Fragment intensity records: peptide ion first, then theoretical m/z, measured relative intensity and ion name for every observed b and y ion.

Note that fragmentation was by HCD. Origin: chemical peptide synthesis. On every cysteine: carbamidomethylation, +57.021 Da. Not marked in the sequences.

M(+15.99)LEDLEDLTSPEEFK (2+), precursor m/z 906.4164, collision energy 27
147.113	9	y1
261.127	82	b2
294.181	23	y2
390.169	60	b3
423.224	11	y3
505.196	63	b4
552.266	7	y4
618.280	25	b5
649.319	100	y5
736.351	76	y6
747.323	12	b6
837.399	71	y7
862.350	21	b7
950.483	40	y8
975.434	12	b8
1065.510	91	y9
1076.482	5	b9
1194.552	98	y10
1307.637	37	y11
1422.663	76	y12
1551.706	65	y13
1664.790	8	y14

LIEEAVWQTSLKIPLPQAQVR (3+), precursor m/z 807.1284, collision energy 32
175.119	33	y1
227.175	40	b2
349.701	12	y6^2
356.218	10	b3
454.769	5	y8^2
473.283	4	y4
485.261	7	b4
556.298	7	b5
655.366	6	b6
698.394	35	y6
811.478	4	y7
841.445	7	b7
883.010	15	y15^2
908.531	100	y8
932.544	6	y16^2
968.062	12	y17^2
1021.615	17	y9
1032.584	13	y18^2
1097.105	22	y19^2
1149.710	11	y10

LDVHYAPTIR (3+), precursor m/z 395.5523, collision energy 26
175.119	12	y1
229.118	11	b2
243.655	31	y4^2
288.203	9	y2
314.658	5	b5^2
389.251	28	y3
429.235	100	y7^2
465.246	19	b4
478.769	19	y8^2
486.303	87	y4
536.283	85	y9^2
557.341	47	y5
628.309	9	b5
699.346	8	b6
720.404	84	y6
857.463	8	y7

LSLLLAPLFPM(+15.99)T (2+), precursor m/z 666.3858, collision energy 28
120.066	1	y1
201.123	5	b2
267.101	4	y2
314.207	18	b3
364.154	100	y3
427.292	16	b4
511.222	10	y4
540.376	4	b5
611.413	5	b6
624.306	1	y5
708.465	1	b7
721.359	22	y6
792.396	8	y7
821.549	1	b8
905.480	1	y8
968.618	1	b9
1018.564	1	y9

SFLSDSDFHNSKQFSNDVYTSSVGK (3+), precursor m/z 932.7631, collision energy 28
147.113	7	y1
204.134	28	y2
235.108	100	b2
303.203	6	y3
348.192	27	b3
390.235	8	y4
435.224	8	b4
477.267	13	y5
550.251	7	b5
578.314	15	y6
619.260	3	b11^2
741.378	32	y7
747.336	11	b13^2
752.310	4	b7
780.389	7	y14^2
820.871	13	b14^2
823.905	7	y15^2
840.446	18	y8
864.387	4	b15^2
880.926	14	y16^2
921.408	10	b16^2
949.456	17	y17^2
955.473	9	y9
978.922	10	b17^2
1022.990	19	y18^2
1028.456	7	b18^2
1036.437	8	b9
1069.516	13	y10
1080.503	9	y19^2
1124.019	24	y20^2
1150.480	5	b10
1156.548	22	y11
1181.533	14	y21^2
1225.049	72	y22^2
1281.591	35	y23^2
1303.616	17	y12
1365.607	5	b12
1431.675	10	y13

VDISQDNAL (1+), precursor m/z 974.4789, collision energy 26
215.103	4	b2
317.182	3	y3
328.187	18	b3
415.219	13	b4
543.277	20	b5
560.267	20	y5
647.299	27	y6
658.304	35	b6
760.384	13	y7
772.347	27	b7
843.384	100	b8

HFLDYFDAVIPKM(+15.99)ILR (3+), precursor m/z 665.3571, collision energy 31
175.119	7	y1
285.135	37	b2
338.712	2	y5^2
387.239	49	y6^2
398.219	4	b3
401.287	1	y3
412.192	3	b6^2
443.781	10	y7^2
469.706	10	b7^2
493.315	3	y8^2
505.224	11	b8^2
513.246	8	b4
528.834	8	y9^2
548.323	5	y4
554.759	1	b9^2
586.347	2	y10^2
659.881	2	y11^2
676.309	17	b5
676.417	4	y5
741.413	5	y12^2
773.470	100	y6
798.926	7	y13^2
855.468	22	y14^2
886.554	21	y7
929.003	15	y15^2
938.404	28	b7
985.623	7	y8
1009.441	49	b8
1056.660	4	y9
1108.510	41	b9
1171.687	5	y10
1221.594	8	b10